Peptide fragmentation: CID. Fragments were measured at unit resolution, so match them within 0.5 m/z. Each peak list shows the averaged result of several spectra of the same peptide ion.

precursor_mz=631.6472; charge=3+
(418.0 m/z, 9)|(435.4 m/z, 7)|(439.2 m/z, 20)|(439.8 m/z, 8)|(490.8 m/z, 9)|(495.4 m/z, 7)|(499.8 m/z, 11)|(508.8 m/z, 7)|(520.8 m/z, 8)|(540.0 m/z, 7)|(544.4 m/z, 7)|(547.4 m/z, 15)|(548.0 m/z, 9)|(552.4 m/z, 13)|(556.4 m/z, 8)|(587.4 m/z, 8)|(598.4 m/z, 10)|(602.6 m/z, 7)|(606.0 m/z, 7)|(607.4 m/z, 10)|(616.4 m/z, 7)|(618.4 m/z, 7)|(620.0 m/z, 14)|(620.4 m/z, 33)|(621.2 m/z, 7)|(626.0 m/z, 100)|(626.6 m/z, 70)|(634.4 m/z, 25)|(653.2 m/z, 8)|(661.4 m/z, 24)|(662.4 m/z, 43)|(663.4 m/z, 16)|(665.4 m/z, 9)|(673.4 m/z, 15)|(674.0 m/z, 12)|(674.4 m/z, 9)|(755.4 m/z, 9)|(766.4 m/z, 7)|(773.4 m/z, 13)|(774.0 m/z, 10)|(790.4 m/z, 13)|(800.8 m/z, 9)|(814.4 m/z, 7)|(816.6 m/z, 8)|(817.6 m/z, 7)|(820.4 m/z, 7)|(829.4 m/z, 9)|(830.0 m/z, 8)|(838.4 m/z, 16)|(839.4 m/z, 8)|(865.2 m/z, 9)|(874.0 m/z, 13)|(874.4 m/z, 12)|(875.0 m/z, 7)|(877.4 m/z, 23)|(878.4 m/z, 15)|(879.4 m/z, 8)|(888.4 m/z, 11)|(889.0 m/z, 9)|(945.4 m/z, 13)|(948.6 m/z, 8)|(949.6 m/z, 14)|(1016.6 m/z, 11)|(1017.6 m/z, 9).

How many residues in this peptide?
17 residues long.

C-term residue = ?
Lysine, symbol K.

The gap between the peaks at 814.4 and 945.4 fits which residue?
The distance between the peaks is 131.0, which fits the residue mass of methionine (M), 131.0.

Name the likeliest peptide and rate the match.
- VKNLTEEMASQDESIAK (near certain, 99%)

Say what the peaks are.
439.2 -> y8++, 508.8 -> b9++, 547.4 -> y5, 552.4 -> b10++, 556.4 -> b5, 616.4 -> b11++, 626.0 -> prec-H2O+++, 662.4 -> y6, 663.4 -> y6 M+1, 674.0 -> b12++, 790.4 -> y7, 814.4 -> b7, 838.4 -> b15++, 874.0 -> b16++, 877.4 -> y8, 878.4 -> y8 M+1, 945.4 -> b8, 948.6 -> y9, 1016.6 -> b9, 1017.6 -> b9 M+1

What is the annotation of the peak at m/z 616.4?
The peak at m/z 616.4 is b11++: the first 11 residues (VKNLTEEMASQ), charge 2+.

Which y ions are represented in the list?
y5, y6, y7, y8 and y9.

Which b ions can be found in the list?
b5, b7, b8, b9, b10, b11, b12, b15 and b16.

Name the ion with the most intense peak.
The signal at m/z 626.0 is annotated prec-H2O+++: the whole peptide after loss of water.